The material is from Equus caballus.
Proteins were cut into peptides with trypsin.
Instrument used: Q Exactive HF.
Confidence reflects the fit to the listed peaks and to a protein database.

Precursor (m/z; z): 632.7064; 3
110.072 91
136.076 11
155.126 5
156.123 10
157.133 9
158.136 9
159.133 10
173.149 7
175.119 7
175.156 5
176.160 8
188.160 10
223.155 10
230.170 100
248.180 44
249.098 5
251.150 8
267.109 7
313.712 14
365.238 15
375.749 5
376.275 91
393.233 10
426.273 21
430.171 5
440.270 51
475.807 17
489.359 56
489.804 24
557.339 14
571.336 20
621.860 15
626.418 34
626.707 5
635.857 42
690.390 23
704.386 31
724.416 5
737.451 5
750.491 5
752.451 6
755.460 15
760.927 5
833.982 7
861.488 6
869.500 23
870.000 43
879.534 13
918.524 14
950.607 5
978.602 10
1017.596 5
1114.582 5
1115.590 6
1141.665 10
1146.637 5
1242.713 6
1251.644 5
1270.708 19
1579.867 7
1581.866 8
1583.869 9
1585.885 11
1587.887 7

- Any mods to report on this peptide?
  Yes, the peptide has a TMT 6/10/11-plex tag on the N-terminus, a TMT 6/10/11-plex tag on K2 and a TMT 6/10/11-plex tag on K9.

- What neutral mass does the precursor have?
  Subtract 1.00728 from the m/z and multiply the result by 3: 1895.097 Da.

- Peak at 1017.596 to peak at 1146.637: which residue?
  The spacing comes out at 129.041. That corresponds to glutamate (E), residue mass 129.043.

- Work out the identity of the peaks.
  immonium H at 110.072, immonium Y at 136.076, int. HI-CO at 223.155, cleaved tag at 230.170, int. EH-H2O at 249.098, int. HI at 251.150, int. EH at 267.109, y3++ at 313.712, a1 at 365.238, b2++ at 375.749, y1 at 376.275, b1 at 393.233, int. YEH at 430.171, b3++ at 440.270, y2 at 489.359, b4++ at 489.804, b5++ at 571.336, y3 at 626.418, parent-H2O+++ at 626.707, b6++ at 635.857, b7++ at 704.386, y4-H2O at 737.451, b2 at 750.491, y8++ at 752.451, y4 at 755.460, b8++ at 760.927, b3 at 879.534, y5 at 918.524, a4 at 950.607, b4 at 978.602, y6 at 1017.596, b5 at 1141.665, y7 at 1146.637, a6 at 1242.713, b6 at 1270.708

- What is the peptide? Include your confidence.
  - [+229.1629]-YK[+229.1629]EVYEHIK[+229.1629] - 0.99